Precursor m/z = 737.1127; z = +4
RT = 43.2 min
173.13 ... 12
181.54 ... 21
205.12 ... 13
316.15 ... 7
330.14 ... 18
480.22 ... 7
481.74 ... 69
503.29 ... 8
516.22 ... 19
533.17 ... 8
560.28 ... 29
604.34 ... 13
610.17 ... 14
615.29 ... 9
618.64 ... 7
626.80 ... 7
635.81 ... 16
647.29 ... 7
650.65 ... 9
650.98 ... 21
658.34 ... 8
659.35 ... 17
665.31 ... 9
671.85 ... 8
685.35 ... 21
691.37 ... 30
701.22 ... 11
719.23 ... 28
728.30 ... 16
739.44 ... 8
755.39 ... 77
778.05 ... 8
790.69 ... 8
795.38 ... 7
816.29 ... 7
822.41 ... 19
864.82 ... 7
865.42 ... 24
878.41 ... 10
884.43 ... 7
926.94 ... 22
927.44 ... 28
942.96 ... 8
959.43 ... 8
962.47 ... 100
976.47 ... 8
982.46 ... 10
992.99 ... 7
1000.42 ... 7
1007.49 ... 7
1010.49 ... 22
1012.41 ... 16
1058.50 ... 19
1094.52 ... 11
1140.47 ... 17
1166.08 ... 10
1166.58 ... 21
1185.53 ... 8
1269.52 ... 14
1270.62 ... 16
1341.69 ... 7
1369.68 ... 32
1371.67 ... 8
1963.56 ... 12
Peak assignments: b3 330.14, y8++ 481.74, y4 503.29, b4 516.22, y5 604.34, b5 615.29, y12-H2O++ 671.85, y6 691.37, b7-H2O 795.38, y7 865.42, y8 962.47, y18++ 1010.49, y21++ 1166.08, y21++ M+1 1166.58
Possible peptides:
#1 NSQWVPTLPNSSHHLDAVPC[Propionamide]STTINR (confidence 40%)
Measured neutral mass: 2944.422 Da

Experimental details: Species of origin: Homo sapiens. Sample details: strain: JVM2; material: nuclear protein extract; genotype: BioID2-SOX11 fusion; treatment: doxycycline 0.1 ug/mL and biotin 50 uM; time: 24 h; extract: streptavidin pull-down of biotinylated proteins. Proteins were cut into peptides with trypsin. Fragment spectra were generated by HCD and measured on Orbitrap Fusion Lumos.